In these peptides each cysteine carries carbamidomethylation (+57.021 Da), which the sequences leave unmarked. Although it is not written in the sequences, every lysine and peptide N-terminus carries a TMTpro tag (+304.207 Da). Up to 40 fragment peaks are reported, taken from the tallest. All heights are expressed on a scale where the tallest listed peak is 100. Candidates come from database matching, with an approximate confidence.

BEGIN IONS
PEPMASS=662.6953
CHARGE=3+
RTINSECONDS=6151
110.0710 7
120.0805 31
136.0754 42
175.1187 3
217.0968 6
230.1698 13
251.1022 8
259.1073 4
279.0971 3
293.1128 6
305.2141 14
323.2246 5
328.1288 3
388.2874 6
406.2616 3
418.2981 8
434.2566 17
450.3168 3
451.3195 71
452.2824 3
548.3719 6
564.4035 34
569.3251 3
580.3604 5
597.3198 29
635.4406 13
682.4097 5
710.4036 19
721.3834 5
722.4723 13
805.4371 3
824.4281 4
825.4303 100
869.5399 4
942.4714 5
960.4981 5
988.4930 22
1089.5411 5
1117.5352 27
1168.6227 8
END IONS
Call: EYIDYEFSALK (near certain, 99%)
Mods: only the fixed ones
Elemental formula: C81[13C]14H142N14[15N]4O27
Explained intensity: 83%
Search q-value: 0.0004
Protein match: 5'-3' exoribonuclease 1 (Xrn1, P97789)
Protein positions: 256-266
Taxon: Mus musculus
Precursor neutral mass: 1985.064 Da
Residues the ladder does not order: none
Peaks accounted for: y1 +K (451.3195), y2 +L (564.4035), y3 +A (635.4406), y4 +S (722.4723), y5 +F (869.5399), b1 +E (434.2566), b2 +Y (597.3198), b3 +I (710.4036), b4 +D (825.4303), b5 +Y (988.4930), b6 +E (1117.5352), a1 (406.2616), a2 (569.3251), a3 (682.4097), a5 (960.4981), a6 (1089.5411), internal-DY-CO (251.1022), internal-DY (279.0971), internal-YE (293.1128), immonium F (120.0805), immonium Y (136.0754), cleaved tag (305.2141)

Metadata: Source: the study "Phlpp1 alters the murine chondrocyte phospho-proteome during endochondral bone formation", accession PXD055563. Sample: Mus musculus. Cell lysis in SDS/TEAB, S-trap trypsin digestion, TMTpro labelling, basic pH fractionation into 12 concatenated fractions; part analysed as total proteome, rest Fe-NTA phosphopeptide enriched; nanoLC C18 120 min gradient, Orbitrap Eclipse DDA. Experimental condition: material: chondrocytes; extract: total protein (unenriched); fraction: 01. The protease here was trypsin.